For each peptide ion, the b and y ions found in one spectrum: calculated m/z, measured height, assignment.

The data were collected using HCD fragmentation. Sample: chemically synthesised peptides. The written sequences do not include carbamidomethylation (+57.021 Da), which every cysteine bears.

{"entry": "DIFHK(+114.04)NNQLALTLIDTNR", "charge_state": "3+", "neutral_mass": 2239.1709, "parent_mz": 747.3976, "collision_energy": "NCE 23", "ions": [[229.118, 6, "b2+"], [289.162, 3, "y2+"], [366.206, 1, "y6++"], [376.187, 2, "b3+"], [390.210, 12, "y3+"], [416.730, 2, "y7++"], [473.272, 3, "y8++"], [492.238, 3, "b7++"], [505.237, 38, "y4+"], [513.246, 4, "b4+"], [556.268, 25, "b8++"], [565.332, 1, "y10++"], [612.810, 52, "b9++"], [618.321, 98, "y5+"], [629.362, 2, "y11++"], [648.328, 77, "b10++"], [704.870, 61, "b11++"], [731.405, 63, "y6+"], [755.383, 55, "b5+"], [811.936, 33, "b13++"], [832.452, 100, "y7+"], [864.474, 2, "y14++"], [868.478, 12, "b14++"], [869.426, 6, "b6+"], [925.992, 5, "b15++"], [933.003, 3, "y15++"], [945.536, 69, "y8+"], [976.515, 2, "b16++"], [983.469, 5, "b7+"], [1006.537, 5, "y16++"], [1016.573, 64, "y9+"], [1033.537, 1, "b17++"], [1111.528, 5, "b8+"], [1129.658, 16, "y10+"], [1224.612, 4, "b9+"], [1257.716, 1, "y11+"], [1295.649, 5, "b10+"], [1408.733, 3, "b11+"]]}

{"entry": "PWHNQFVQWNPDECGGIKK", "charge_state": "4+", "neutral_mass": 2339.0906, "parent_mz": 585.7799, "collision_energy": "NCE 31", "ions": [[147.113, 73, "y1+"], [223.160, 7, "y4++"], [268.124, 10, "b4++"], [275.208, 22, "y2+"], [331.686, 9, "y6++"], [332.154, 53, "b5++"], [396.208, 10, "y7++"], [405.688, 57, "b6++"], [421.198, 19, "b3+"], [455.222, 22, "b7++"], [502.247, 100, "y9++"], [502.335, 20, "y5+"], [519.251, 37, "b8++"], [535.241, 12, "b4+"], [559.269, 32, "y10++"], [612.291, 17, "b9++"], [652.309, 16, "y11++"], [662.365, 31, "y6+"], [663.300, 32, "b5+"], [669.312, 17, "b10++"], [716.338, 19, "y12++"], [765.872, 21, "y13++"], [791.408, 47, "y7+"], [810.368, 46, "b6+"], [906.435, 22, "y8+"], [909.437, 32, "b7+"], [1003.488, 82, "y9+"], [1037.495, 32, "b8+"], [1117.531, 13, "y10+"]]}

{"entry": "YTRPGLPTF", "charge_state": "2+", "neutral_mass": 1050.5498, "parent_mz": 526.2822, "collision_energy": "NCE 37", "ions": [[166.086, 27, "y1+"], [265.118, 3, "b2+"], [267.134, 16, "y2+"], [344.692, 2, "b6++"], [364.187, 18, "y3+"], [393.219, 7, "b7++"], [421.219, 22, "b3+"], [518.272, 4, "b4+"], [575.294, 21, "b5+"], [631.345, 2, "y6+"], [688.378, 100, "b6+"], [787.446, 6, "y7+"], [886.478, 7, "b8+"], [888.494, 5, "y8+"]]}

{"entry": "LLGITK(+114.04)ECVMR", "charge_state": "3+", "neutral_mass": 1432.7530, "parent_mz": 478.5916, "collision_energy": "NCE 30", "ions": [[175.119, 23, "y1+"], [227.175, 31, "b2+"], [283.133, 1, "y4++"], [284.197, 13, "b3+"], [306.159, 26, "y2+"], [405.228, 19, "y3+"], [468.723, 24, "y6++"], [519.247, 100, "y7++"], [565.258, 46, "y4+"], [575.789, 25, "y8++"], [604.300, 36, "y9++"], [660.842, 21, "y10++"], [694.301, 83, "y5+"], [936.439, 31, "y6+"], [1037.487, 47, "y7+"], [1150.571, 1, "y8+"], [1207.592, 2, "y9+"]]}

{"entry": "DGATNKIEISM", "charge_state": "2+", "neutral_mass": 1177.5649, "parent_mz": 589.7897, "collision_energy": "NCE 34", "ions": [[150.058, 71, "y1+"], [173.056, 27, "b2+"], [237.090, 100, "y2+"], [244.093, 15, "b3+"], [345.140, 6, "b4+"], [350.174, 4, "y3+"], [415.206, 3, "b8++"], [459.183, 4, "b5+"], [515.264, 2, "b10++"], [587.278, 10, "b6+"], [700.362, 21, "b7+"], [720.396, 4, "y6+"], [829.405, 59, "b8+"], [834.439, 4, "y7+"], [935.487, 5, "y8+"], [942.489, 15, "b9+"], [1029.521, 2, "b10+"]]}

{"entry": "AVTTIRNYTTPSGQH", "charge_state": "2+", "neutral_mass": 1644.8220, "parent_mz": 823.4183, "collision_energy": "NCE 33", "ions": [[156.077, 100, "y1+"], [171.113, 7, "b2+"], [272.160, 2, "b3+"], [284.135, 4, "y2+"], [341.157, 13, "y3+"], [373.208, 2, "b4+"], [428.189, 6, "y4+"], [525.242, 47, "y5+"], [626.289, 8, "y6+"], [642.393, 5, "b6+"], [687.842, 2, "y12++"], [727.337, 3, "y7+"], [738.365, 7, "y13++"], [756.436, 3, "b7+"], [890.400, 1, "y8+"], [919.500, 5, "b8+"], [1004.443, 2, "y9+"], [1020.547, 9, "b9+"], [1121.595, 32, "b10+"], [1160.544, 3, "y10+"], [1273.628, 1, "y11+"], [1305.680, 6, "b12+"], [1362.701, 11, "b13+"], [1374.676, 2, "y12+"], [1475.724, 3, "y13+"], [1490.760, 26, "b14+"]]}

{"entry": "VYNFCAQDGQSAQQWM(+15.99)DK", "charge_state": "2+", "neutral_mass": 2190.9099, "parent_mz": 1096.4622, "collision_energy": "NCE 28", "ions": [[147.113, 9, "y1+"], [262.140, 12, "y2+"], [263.139, 22, "b2+"], [377.182, 71, "b3+"], [409.175, 50, "y3+"], [524.250, 23, "b4+"], [595.254, 64, "y4+"], [684.281, 9, "b5+"], [723.313, 46, "y5+"], [755.318, 25, "b6+"], [834.841, 11, "y14++"], [851.372, 46, "y6+"], [883.377, 34, "b7+"], [908.375, 27, "y15++"], [922.409, 28, "y7+"], [965.396, 19, "y16++"], [998.404, 7, "b8+"], [1009.441, 74, "y8+"], [1055.425, 8, "b9+"], [1137.499, 20, "y9+"], [1183.484, 7, "b10+"], [1194.521, 52, "y10+"], [1309.548, 100, "y11+"], [1437.606, 20, "y12+"], [1508.643, 37, "y13+"], [1668.674, 11, "y14+"]]}

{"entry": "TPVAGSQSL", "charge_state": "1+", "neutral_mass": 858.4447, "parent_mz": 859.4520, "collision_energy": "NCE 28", "ions": [[199.108, 19, "b2+"], [298.176, 60, "b3+"], [347.193, 25, "y3+"], [369.213, 100, "b4+"], [426.235, 57, "b5+"], [491.246, 13, "y5+"], [513.267, 45, "b6+"], [562.283, 91, "y6+"], [641.325, 94, "b7+"], [661.352, 13, "y7+"], [728.357, 42, "b8+"], [758.404, 26, "y8+"]]}

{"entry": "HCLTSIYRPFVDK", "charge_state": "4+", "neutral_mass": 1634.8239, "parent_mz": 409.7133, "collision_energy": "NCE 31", "ions": [[147.113, 49, "y1+"], [256.618, 26, "b4++"], [262.140, 45, "y2+"], [298.097, 94, "b2+"], [361.208, 8, "y3+"], [381.219, 8, "y6++"], [409.224, 99, "y10+++"], [411.181, 30, "b3+"], [462.751, 100, "y7++"], [508.277, 6, "y4+"], [512.229, 5, "b4+"], [519.293, 26, "y8++"], [562.809, 35, "y9++"], [599.261, 10, "b5+"], [605.329, 20, "y5+"], [761.430, 4, "y6+"], [924.494, 21, "y7+"]]}